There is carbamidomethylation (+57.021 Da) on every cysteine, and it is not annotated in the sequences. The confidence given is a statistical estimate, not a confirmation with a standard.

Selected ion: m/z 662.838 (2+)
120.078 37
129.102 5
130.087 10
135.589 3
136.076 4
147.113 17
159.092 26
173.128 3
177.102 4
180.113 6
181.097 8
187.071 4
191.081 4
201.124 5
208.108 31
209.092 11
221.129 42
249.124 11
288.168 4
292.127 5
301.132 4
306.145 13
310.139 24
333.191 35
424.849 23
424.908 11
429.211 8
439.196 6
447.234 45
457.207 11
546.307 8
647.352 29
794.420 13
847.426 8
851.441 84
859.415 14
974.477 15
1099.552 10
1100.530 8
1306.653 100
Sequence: QPTFGFTVNWK
Probability correct: 99%
Modified residues: none
Molecular formula: C64H89N15O16
Share of listed intensity explained: 69%
Backbone bonds with an ion: 8 of 10
Species: Gallus gallus
Measured neutral mass: 1323.661 Da
Marked peaks:
ion	m/z
imm F	120.078
y1-H2O	129.102
y1-NH3	130.087
y1	147.113
imm W	159.092
int(TV-CO)	173.128
int(TV)	201.124
b2-H2O	208.108
b2-NH3	209.092
int(TF-CO)	221.129
int(TF)	249.124
int(NW)	301.132
int(TFG)	306.145
b3-NH3	310.139
y2	333.191
y3	447.234
b4-NH3	457.207
y4	546.307
y5	647.352
y6	794.420
y7	851.441
b9-H2O	974.477
y9	1099.552

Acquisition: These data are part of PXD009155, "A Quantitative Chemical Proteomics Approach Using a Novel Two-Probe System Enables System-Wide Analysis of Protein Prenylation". Species listed for the study: Homo sapiens and Mus musculus. Enzymatic digestion was performed using trypsin. The spectra were recorded on Q Exactive.